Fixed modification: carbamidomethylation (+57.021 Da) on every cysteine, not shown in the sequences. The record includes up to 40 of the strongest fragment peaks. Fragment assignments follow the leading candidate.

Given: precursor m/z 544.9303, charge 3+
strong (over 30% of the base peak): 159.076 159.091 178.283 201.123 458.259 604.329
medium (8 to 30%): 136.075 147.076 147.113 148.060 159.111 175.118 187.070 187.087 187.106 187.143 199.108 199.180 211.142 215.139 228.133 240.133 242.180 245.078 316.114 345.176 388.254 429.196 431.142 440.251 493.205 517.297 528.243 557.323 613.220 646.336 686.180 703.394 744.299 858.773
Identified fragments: y1 (147.076) | a2 (159.076) | immonium W (159.091) | int(VS-CO) (159.111) | b2 (187.070) | int(VS) (187.106) | int(ED) (245.078) | b3 (316.114) | int(SEK) (345.176) | y3 (388.254) | int(AEDI) (429.196) | b4 (431.142) | int(SEKL) (458.259) | y4 (517.297) | y5 (604.329) | y6 (703.394) | b7 (744.299)
Proposed peptides:
- DAEDIEAWVSEKLQ (confidence 0.99)
Elemental formula: C71H109N17O27; Cleavages seen: 9 of 13; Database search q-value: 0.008; Neutral mass: 1631.769 Da; Termini: one end was not made by the enzyme; Order not fixed by the main ion series: D1-A2, I5-A7, K12-L13

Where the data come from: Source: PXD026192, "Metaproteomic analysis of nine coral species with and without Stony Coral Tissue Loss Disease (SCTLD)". Recorded for this sample: organism: Dichocoenia stokesii; material: coral nubbin (tissue with skeleton). Cleavage enzyme: trypsin. The instrument used was Orbitrap Fusion Lumos.